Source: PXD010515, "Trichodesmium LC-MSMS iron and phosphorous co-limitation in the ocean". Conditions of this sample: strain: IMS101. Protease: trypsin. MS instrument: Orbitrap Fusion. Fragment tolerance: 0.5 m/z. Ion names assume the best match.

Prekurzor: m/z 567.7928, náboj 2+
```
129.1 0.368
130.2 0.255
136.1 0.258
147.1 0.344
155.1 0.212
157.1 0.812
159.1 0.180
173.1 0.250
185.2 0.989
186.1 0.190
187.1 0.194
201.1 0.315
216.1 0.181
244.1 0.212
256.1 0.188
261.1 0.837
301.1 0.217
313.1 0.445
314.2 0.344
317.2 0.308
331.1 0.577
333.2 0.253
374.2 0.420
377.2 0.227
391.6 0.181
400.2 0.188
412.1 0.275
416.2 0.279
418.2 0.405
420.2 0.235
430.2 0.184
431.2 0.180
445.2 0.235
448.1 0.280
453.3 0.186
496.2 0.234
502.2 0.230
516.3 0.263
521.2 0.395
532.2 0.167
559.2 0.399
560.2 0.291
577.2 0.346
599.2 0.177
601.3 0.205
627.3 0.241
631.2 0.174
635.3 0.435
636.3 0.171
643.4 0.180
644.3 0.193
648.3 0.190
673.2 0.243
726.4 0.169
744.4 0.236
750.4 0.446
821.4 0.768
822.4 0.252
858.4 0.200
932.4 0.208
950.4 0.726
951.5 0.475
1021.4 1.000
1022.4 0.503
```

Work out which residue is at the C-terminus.
Residue: lysine (K).

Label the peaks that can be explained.
y1-H2O+ (129.1), y1+ (147.1), a2+ (157.1), b2+ (185.2), y2+ (261.1), y3+ (374.2), y4+ (521.2), y5+ (635.3), y5+ M+1 (636.3), b7-NH3+ (744.4), y6+ (750.4), y7+ (821.4), y7+ M+1 (822.4), y8-H2O+ (932.4), y8+ (950.4), y8+ M+1 (951.5), y9+ (1021.4), y9+ M+1 (1022.4)

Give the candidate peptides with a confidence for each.
IAEADNFINK
Probability correct: 99%
Not ruled out: none

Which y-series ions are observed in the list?
y1, y2, y3, y4, y5, y6, y7, y8 and y9.